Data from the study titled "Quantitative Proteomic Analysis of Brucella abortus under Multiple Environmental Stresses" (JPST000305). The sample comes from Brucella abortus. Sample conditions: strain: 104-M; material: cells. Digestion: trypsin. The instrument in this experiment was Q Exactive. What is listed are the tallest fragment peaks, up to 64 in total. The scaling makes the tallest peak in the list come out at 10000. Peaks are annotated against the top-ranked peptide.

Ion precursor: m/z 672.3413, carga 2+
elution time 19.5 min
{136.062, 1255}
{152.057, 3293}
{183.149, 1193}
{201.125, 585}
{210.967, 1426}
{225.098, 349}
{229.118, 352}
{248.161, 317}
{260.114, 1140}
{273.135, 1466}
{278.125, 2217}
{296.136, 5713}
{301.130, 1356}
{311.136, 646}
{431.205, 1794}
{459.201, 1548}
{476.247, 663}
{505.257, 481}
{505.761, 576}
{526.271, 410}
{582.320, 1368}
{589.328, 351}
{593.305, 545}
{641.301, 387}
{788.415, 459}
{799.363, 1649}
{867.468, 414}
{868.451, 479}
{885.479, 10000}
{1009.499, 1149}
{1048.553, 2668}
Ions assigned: 201.125 = internal LS, 225.098 = internal SH, 273.135 = internal HY-CO, 278.125 = b3-H2O, 296.136 = b3, 301.130 = internal HY, 431.205 = a4, 459.201 = b4, 476.247 = y5, 589.328 = y6, 593.305 = y11²⁺, 788.415 = y8, 867.468 = y9-H2O, 868.451 = y9-NH3, 885.479 = y9, 1048.553 = y10
Interpretation: ASHYPAQLSGGQK
Conf.: 0.99
Mods: none
Calculated mass: 1342.6630 Da
Precursor error: +3.8 ppm
Intensity explained: 66%
Bond coverage: 6 of 12
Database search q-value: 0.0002
Species: Brucella abortus